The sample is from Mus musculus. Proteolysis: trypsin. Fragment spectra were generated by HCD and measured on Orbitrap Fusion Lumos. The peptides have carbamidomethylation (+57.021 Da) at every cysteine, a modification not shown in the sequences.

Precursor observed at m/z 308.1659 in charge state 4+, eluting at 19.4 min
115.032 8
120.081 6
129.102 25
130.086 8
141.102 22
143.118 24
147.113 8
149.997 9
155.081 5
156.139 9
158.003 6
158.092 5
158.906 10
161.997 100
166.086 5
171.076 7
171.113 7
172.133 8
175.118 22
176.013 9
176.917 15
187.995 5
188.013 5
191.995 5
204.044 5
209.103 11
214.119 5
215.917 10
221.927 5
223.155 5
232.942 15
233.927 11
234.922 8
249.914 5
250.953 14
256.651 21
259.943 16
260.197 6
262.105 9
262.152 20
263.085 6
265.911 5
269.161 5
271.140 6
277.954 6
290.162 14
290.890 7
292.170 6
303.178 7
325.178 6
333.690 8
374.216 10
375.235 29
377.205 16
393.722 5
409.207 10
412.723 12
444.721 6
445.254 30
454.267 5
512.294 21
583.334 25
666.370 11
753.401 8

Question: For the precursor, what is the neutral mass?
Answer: 1228.634 Da. Working: subtract the proton mass 1.00728 from the m/z, then multiply by 4.

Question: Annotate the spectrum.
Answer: y1 at 175.12, y2 at 262.15, y3 at 375.24, y4 at 512.29, y4++ at 256.65, y5 at 583.33, y5++ at 292.17, y7++ at 409.21, y8++ at 444.72, y1-NH3 at 158.09, y6-CH4SO at 666.37, y7-CH4SO at 753.40, y7-CH4SO++ at 377.21, y8-CH4SO++ at 412.72

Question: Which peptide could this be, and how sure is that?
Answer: VK[GG]ASM[Oxidation]AHISR
Match probability: 99%

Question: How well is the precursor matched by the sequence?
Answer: The error is -0.1 ppm, given a calculated m/z of 308.1659.

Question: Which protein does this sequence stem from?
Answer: Obscurin (Obscn, A2AAJ9), residues 8341 to 8350.

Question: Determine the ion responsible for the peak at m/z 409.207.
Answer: At m/z 409.207: y7++, corresponding to the last 7 residues (SMAHISR), charge 2+.

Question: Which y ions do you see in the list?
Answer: y1, y2, y3, y4, y5, y7 and y8.